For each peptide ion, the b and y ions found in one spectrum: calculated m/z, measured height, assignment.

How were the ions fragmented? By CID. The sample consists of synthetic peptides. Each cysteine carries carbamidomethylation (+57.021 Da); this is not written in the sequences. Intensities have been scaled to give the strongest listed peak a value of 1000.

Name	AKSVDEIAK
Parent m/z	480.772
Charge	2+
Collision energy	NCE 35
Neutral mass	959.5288
m/z | intensità | assegnazione
761.404 | 1000 | y7
460.277 | 258 | y4
674.372 | 181 | y6
445.253 | 178 | y8^2+
200.139 | 176 | b2
501.267 | 143 | b5
743.393 | 114 | b7
814.430 | 109 | b8
575.304 | 76 | y5
147.113 | 62 | y1
331.234 | 61 | y3
218.150 | 57 | y2
386.240 | 48 | b4
381.206 | 43 | y7^2+
407.719 | 42 | b8^2+
287.171 | 39 | b3
372.200 | 37 | b7^2+
630.309 | 30 | b6
251.137 | 25 | b5^2+
288.155 | 20 | y5^2+
193.624 | 7 | b4^2+
889.499 | 5 | y8

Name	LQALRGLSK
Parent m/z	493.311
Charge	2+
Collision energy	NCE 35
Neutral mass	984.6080
m/z | intensità | assegnazione
744.473 | 1000 | y7
752.478 | 355 | b7
839.510 | 345 | b8
436.769 | 317 | y8^2+
242.150 | 214 | b2
673.436 | 173 | y6
234.145 | 115 | y2
313.187 | 88 | b3
404.250 | 83 | y4
582.372 | 78 | b5
560.352 | 74 | y5
372.740 | 67 | y7^2+
872.531 | 47 | y8
147.113 | 45 | y1
639.394 | 25 | b6
420.259 | 16 | b8^2+
426.271 | 11 | b4
347.229 | 10 | y3
376.742 | 9 | b7^2+
320.200 | 2 | b6^2+

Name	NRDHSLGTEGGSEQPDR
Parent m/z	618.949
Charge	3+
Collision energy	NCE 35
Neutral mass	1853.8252
m/z | intensità | assegnazione
845.375 | 1000 | y8
505.736 | 655 | b9^2+
734.824 | 618 | b14^2+
735.334 | 618 | y14^2+
387.199 | 521 | y3
788.353 | 368 | y7
610.269 | 304 | b5
562.758 | 300 | b11^2+
534.247 | 296 | b10^2+
515.257 | 266 | y4
523.237 | 239 | b4
974.417 | 235 | y9
731.332 | 217 | y6
390.691 | 213 | b7^2+
441.215 | 201 | b8^2+
644.300 | 198 | y5
723.353 | 196 | b6
840.864 | 192 | b16^2+
670.795 | 182 | b13^2+
1132.487 | 180 | y11
305.638 | 153 | b5^2+
362.180 | 144 | b6^2+
487.712 | 125 | y9^2+
780.375 | 116 | b7
606.274 | 87 | b12^2+
423.191 | 79 | y8^2+
1075.465 | 68 | y10
386.178 | 58 | b3
666.805 | 55 | y13^2+
881.422 | 49 | b8
262.122 | 47 | b4^2+
566.747 | 41 | y11^2+
1010.465 | 36 | b9
271.151 | 30 | b2
538.236 | 24 | y10^2+
792.848 | 23 | y15^2+
1067.486 | 17 | b10
175.119 | 17 | y1
290.146 | 16 | y2
322.654 | 16 | y5^2+
366.170 | 16 | y6^2+
1245.571 | 12 | y12
1124.508 | 10 | b11
1340.583 | 8 | b13
394.680 | 7 | y7^2+
258.132 | 6 | y4^2+
1332.603 | 5 | y13
1211.540 | 3 | b12
194.103 | 2 | y3^2+
870.898 | 1 | y16^2+